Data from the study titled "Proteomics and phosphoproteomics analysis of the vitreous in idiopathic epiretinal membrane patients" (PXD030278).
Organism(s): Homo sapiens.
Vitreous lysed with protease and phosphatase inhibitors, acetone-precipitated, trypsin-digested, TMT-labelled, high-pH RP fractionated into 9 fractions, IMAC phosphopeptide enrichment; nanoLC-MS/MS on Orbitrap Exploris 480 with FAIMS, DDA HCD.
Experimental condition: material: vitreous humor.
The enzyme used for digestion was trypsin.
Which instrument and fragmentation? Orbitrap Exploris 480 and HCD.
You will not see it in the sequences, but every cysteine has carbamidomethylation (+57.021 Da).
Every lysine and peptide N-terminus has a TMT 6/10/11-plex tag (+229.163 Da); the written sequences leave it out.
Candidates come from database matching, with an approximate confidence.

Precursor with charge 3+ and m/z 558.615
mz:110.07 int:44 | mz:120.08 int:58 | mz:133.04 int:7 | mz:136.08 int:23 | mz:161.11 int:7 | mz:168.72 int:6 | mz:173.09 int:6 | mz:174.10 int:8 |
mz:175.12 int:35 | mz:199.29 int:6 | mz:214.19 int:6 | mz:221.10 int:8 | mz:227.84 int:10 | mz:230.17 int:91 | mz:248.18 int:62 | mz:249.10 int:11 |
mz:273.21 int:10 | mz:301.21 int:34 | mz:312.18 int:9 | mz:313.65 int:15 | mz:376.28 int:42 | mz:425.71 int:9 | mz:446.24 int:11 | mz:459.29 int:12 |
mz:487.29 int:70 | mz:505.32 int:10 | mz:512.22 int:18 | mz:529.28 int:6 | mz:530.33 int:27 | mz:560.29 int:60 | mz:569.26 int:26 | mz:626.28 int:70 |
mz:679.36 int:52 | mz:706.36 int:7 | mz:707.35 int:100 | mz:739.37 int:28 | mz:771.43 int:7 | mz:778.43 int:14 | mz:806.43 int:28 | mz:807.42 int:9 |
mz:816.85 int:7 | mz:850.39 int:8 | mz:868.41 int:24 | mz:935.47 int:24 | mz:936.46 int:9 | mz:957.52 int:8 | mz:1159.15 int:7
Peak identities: y1+ +R at 175.12; y2+ +H at 312.18; y4+ +PC at 569.26; y5+ +G at 626.28; y5++ at 313.65; y6+ +L at 739.37; y7+ +E at 868.41; b2+ +TN(+0.98) at 446.24; b4+ +GG at 560.29; b5+ +F at 707.35; b6+ +V at 806.43; b7+ +E at 935.47; y7-H2O+ at 850.39; y7-H2O++ at 425.71; a5+ at 679.36; a6+ at 778.43; immonium H at 110.07; immonium F at 120.08; immonium C(cam) at 133.04; whole tag at 230.17
Suggested sequence: TN(+0.98)GGFVELGPCHR
Assignment confidence: 0.98
Modified residues: deamidation on N2
Calculated mass: 1672.8194 Da
Protein match: N-acetylgalactosaminyltransferase 7 (GALNT7, Q86SF2)
Location: 552-564
Measured neutral mass: 1672.823 Da